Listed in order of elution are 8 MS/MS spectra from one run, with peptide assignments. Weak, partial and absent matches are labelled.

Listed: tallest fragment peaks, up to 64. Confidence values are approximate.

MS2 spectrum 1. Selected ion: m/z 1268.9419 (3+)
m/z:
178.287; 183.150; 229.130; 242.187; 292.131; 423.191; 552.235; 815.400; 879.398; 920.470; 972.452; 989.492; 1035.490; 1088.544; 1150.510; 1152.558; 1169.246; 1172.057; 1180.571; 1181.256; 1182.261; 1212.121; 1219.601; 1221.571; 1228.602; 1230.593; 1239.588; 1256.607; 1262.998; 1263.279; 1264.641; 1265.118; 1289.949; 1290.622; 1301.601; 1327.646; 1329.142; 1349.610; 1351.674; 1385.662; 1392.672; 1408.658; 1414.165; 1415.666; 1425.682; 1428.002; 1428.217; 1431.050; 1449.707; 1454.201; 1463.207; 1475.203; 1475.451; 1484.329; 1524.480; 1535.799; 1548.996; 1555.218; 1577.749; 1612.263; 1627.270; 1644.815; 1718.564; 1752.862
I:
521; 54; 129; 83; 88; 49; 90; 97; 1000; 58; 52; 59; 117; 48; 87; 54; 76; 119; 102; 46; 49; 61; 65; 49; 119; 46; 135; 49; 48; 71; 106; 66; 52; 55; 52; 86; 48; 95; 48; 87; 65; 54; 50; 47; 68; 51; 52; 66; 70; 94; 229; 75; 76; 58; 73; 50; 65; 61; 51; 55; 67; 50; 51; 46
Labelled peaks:
292.131: internal-FSG
423.191: y3
552.235: y4
815.400: y7-CH4SO
879.398: y7
920.470: b7
989.492: b8-H2O
1035.490: y9
1150.510: y10
1264.641: b11
1327.646: b24^2
1349.610: y12
1351.674: b12
1454.201: b27-H2O^2
1463.207: b27^2
1535.799: b14
Call: RITEC[Carbamidomethyl]LFSGSLSALSEADFEQLAQDGVPMVEM[Oxidation]EK picked at isotope +1 (confidence 0.90)
Matched intensity: 40%

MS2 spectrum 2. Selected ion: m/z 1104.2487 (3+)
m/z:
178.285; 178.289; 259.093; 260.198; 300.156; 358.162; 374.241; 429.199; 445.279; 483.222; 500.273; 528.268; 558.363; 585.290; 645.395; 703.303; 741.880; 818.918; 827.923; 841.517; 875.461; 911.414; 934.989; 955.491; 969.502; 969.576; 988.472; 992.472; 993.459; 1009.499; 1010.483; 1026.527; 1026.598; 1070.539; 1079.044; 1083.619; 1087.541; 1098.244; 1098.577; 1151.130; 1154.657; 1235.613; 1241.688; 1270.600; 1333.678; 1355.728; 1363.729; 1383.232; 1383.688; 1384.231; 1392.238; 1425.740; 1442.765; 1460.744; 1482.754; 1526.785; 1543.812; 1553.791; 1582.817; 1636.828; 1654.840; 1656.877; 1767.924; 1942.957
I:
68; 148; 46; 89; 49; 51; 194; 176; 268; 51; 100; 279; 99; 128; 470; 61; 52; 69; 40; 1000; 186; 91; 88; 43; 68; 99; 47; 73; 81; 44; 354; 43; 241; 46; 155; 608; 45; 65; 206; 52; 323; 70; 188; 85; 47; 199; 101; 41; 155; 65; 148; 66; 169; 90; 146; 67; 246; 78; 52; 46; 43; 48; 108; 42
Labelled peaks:
259.093: internal-EE
260.198: y2
300.156: b3
358.162: internal-EEV
374.241: y3
429.199: b4
445.279: y4
500.273: a5
528.268: b5
558.363: y5
585.290: b6
645.395: y6
841.517: y8
911.414: b9
969.576: y9
992.472: b10-H2O
993.459: b10-NH3
1010.483: b10
1026.598: y10
1083.619: y11
1098.244: parent-H2O^3
1098.577: parent-NH3^3
1151.130: y23^2
1154.657: y12
1241.688: y13
1270.600: b12
1355.728: y14
1363.729: y27^2
1383.232: y28-H2O^2
1383.688: b13
1392.238: y28^2
1425.740: y15-NH3
1442.765: y15
1482.754: b14
1526.785: y16-NH3
1543.812: y16
1553.791: b15
1636.828: b16-H2O
1654.840: b16
1767.924: b17
Call: GIEEVGPN[Deamidated]NVPYIVATITSNSAGGQPVSLANLK (confidence 0.65) or GIEEVGPNN[Deamidated]VPYIVATITSNSAGGQPVSLANLK (confidence 0.35)

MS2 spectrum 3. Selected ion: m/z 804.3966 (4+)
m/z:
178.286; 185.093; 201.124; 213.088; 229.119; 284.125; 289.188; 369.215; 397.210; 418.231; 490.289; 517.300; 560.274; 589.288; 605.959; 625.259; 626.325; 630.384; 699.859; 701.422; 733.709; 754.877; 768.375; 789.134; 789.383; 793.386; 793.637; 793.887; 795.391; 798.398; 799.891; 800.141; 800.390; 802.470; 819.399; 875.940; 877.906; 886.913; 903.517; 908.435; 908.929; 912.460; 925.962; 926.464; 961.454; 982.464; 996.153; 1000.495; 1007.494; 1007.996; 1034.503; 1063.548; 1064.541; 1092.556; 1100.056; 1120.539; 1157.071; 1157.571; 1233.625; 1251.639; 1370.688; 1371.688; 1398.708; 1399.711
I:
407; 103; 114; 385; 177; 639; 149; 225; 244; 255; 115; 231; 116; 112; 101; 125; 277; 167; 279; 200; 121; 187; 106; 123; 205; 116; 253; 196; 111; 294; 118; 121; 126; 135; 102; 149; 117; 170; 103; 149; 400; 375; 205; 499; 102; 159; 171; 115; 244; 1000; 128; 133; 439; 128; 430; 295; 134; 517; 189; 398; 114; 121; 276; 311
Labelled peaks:
201.124: a2
229.119: b2
289.188: y3
418.231: y4
517.300: y5
625.259: internal-PAVAD[Cation:Al]F
626.325: b12^2
630.384: y6
699.859: b13^2
701.422: y7
799.891: parent-H2O^4
800.141: parent-NH3^4
800.390: parent-NH3^4 isotope
802.470: y8
903.517: y9
908.929: y17^2
912.460: b9
982.464: y18^2
996.153: y28^3
1063.548: y10
1233.625: b12-H2O
1251.639: b12
1398.708: b13
1399.711: b13 isotope
Call: LDGASLHFAPLEFPAVADFEC[Carbamidomethyl]TTALVEAAK, carrying an aluminium ion in place of three protons (+23.958 Da) at an undetermined site (confidence 0.40)

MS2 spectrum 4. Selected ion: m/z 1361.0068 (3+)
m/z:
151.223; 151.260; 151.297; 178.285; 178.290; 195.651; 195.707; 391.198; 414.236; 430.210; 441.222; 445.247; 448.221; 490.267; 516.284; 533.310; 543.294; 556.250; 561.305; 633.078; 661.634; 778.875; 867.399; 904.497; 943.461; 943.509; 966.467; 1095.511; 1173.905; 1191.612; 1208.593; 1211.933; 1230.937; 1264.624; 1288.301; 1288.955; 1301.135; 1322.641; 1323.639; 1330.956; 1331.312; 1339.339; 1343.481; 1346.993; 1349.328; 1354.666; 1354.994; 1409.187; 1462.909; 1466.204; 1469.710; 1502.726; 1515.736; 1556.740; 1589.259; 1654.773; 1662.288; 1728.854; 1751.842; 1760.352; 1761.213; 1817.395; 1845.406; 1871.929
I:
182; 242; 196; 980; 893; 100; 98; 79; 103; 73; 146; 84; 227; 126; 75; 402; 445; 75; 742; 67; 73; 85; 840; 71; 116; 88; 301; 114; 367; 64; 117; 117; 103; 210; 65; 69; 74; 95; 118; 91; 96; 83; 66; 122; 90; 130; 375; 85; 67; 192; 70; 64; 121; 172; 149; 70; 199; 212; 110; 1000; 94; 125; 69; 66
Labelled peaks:
391.198: b4
430.210: b5-H2O
441.222: y3
448.221: b5
533.310: a6
543.294: b6-H2O
556.250: y4
561.305: b6
778.875: y13^2
867.399: y7
904.497: b9
966.467: y8
1095.511: y9
1208.593: y10
1301.135: y22^2
1322.641: y11
1323.639: y11 isotope
1339.339: parent-CH4SO^3
1354.666: parent-H2O^3
1354.994: parent-NH3^3
1469.710: y12
1556.740: y13
1662.288: y28^2
1751.842: y30-NH3^2
1760.352: y30^2
1845.406: y32^2
Call: AFATGLPVFM[Oxidation]VNTNTWQTSLSLQSFNLEVPVDDHER picked at isotope +1 (confidence 0.70) or AFATGLPVFM[Oxidation]VNTN[Deamidated]TWQTSLSLQSFNLEVPVDDHER (confidence 0.10)

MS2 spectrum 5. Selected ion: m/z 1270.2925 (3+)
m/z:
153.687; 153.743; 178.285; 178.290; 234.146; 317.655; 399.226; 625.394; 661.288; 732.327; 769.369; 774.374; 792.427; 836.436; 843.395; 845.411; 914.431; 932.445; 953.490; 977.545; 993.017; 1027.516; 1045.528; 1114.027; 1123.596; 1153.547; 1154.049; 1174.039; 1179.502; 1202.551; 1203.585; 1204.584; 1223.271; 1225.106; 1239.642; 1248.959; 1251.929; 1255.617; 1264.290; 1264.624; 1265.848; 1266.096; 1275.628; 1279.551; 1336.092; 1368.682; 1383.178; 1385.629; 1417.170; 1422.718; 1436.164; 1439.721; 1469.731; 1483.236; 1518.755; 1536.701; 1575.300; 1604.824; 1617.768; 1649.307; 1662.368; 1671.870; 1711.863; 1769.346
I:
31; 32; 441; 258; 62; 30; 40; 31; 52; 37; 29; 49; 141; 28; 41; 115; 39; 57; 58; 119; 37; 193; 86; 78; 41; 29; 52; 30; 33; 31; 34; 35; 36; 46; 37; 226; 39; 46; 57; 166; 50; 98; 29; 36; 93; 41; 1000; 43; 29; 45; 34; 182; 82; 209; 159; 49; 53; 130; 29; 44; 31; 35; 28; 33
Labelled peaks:
234.146: y2
399.226: b4
625.394: b6
792.427: y7
836.436: b14^2
977.545: y9
1114.027: b18^2
1239.642: y11
1248.959: parent-CH4SO^3
1264.290: parent-H2O^3
1264.624: parent-NH3^3
1368.682: y12
1436.164: b24-H2O^2
1469.731: y13
1671.870: b14
Call: GIEVLLLSDRIDEW[Dioxidation]MM[Oxidation]NYLTEFDGKPFQSVSK (confidence 0.20) or GIEVLLLSDRIDEW[Dioxidation]M[Oxidation]MNYLTEFDGKPFQSVSK (confidence 0.15)

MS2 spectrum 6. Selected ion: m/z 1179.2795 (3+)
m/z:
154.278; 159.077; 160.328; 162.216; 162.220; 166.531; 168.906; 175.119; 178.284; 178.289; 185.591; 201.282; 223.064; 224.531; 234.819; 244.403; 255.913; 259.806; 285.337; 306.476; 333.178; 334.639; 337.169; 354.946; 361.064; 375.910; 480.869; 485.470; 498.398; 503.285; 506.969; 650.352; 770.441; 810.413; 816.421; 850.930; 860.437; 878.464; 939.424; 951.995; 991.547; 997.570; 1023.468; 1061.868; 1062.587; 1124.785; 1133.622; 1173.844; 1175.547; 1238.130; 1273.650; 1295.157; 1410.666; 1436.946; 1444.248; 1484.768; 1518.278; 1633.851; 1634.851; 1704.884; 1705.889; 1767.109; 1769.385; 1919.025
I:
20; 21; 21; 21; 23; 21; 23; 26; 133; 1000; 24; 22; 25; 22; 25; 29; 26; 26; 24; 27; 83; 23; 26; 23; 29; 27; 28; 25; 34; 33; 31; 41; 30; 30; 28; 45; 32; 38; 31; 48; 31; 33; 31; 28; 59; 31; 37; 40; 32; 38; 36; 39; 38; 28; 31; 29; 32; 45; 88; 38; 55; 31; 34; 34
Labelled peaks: none made
Call: not identified

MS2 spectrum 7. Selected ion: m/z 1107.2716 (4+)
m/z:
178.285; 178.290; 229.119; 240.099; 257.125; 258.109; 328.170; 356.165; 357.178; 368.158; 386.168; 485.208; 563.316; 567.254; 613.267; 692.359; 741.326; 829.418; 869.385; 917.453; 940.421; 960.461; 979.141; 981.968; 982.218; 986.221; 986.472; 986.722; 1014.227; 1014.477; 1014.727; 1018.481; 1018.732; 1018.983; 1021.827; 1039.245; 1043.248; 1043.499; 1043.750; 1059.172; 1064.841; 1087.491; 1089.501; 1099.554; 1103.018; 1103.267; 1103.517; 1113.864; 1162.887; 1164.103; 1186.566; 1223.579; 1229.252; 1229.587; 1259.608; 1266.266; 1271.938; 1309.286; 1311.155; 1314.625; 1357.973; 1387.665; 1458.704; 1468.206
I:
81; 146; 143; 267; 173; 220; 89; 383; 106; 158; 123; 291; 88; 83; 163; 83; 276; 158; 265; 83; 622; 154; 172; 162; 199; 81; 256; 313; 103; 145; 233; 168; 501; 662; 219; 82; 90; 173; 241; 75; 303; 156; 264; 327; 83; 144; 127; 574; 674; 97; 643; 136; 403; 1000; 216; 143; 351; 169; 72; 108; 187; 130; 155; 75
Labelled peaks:
229.119: internal-VE
240.099: internal-EQ-H2O
257.125: internal-QQ
258.109: internal-EQ
328.170: a3
356.165: b3
357.178: internal-VEQ
368.158: internal-EQQ-H2O
386.168: internal-EQQ
485.208: b4
563.316: y5
613.267: b5
692.359: y6
741.326: b6
829.418: y7
869.385: b7
940.421: b8
960.461: y8
979.141: y26^3
1018.481: y35^4
1018.732: y35^4 isotope
1018.983: y35^4 2nd isotope
1021.827: y27^3
1043.248: y36^4
1043.499: y36^4 isotope
1043.750: y36^4 2nd isotope
1064.841: y28^3
1087.491: b9
1089.501: y9
1099.554: y20^2
1103.018: parent-NH3^4
1103.267: parent-NH3^4 isotope
1103.517: parent-NH3^4 2nd isotope
1113.864: y29^3
1162.887: y30^3
1186.566: y31^3
1229.252: y32^3
1229.587: y32^3 isotope
1259.608: y11
1271.938: y33^3
1314.625: y34^3
1387.665: y12
1458.704: y13
1468.206: y26^2
Call: C[Pyro-carbamidomethyl]IVEQQQAFFEQGEEYMKPMVLADIAQAVEMHESTISR (confidence 0.70)

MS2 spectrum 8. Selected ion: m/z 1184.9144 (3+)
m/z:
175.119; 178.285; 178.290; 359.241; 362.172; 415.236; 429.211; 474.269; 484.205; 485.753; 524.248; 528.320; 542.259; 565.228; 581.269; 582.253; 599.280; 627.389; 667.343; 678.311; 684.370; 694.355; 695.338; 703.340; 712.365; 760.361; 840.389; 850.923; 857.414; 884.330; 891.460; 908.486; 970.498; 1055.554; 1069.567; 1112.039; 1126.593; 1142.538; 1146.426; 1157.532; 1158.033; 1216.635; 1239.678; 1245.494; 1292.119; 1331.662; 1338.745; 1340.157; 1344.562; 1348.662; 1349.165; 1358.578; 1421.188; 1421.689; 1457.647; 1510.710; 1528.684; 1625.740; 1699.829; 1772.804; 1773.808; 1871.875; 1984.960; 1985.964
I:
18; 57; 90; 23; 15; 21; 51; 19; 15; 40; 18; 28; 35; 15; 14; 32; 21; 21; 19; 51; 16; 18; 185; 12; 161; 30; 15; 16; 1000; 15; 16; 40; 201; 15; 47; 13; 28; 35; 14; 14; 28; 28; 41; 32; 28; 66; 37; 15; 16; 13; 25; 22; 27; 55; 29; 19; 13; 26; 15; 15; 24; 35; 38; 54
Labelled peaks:
175.119: y1
359.241: y3
362.172: internal-VDF
415.236: internal-PVFA
429.211: y8^2
474.269: y4
484.205: internal-PDGVD
485.753: y9^2
524.248: b5-H2O
528.320: internal-PVFAI
542.259: b5
581.269: b6-H2O
582.253: b6-NH3
599.280: b6
627.389: internal-PVFAIV
684.370: a7
694.355: b7-H2O
695.338: b7-NH3
703.340: y6
712.365: b7
760.361: y7
840.389: y8-NH3
857.414: y8
891.460: b9-NH3
908.486: b9
970.498: y9
1055.554: b10
1069.567: y10
1126.593: b11
1157.532: y22^2
1158.033: y22^2 isotope
1216.635: y11
1239.678: b12
1331.662: y12
1338.745: b13
1421.188: y27^2
1421.689: y27^2 isotope
1699.829: y16
Call: EANNLGIPVFAIVDTN[Ammonia-loss]SDPDGVDFVIPGNDDAIR (confidence 0.70)

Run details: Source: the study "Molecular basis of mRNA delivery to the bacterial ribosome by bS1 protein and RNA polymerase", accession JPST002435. The origin of the sample is Escherichia coli. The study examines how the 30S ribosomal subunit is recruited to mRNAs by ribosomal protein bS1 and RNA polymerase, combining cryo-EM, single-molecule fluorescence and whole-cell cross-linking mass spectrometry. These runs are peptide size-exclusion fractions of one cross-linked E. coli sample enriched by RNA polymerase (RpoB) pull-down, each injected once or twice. Sample details: fraction: peptide SEC fraction 5. Cleavage enzyme: trypsin. MS2 spectra: HCD, acquired on Orbitrap Fusion Lumos.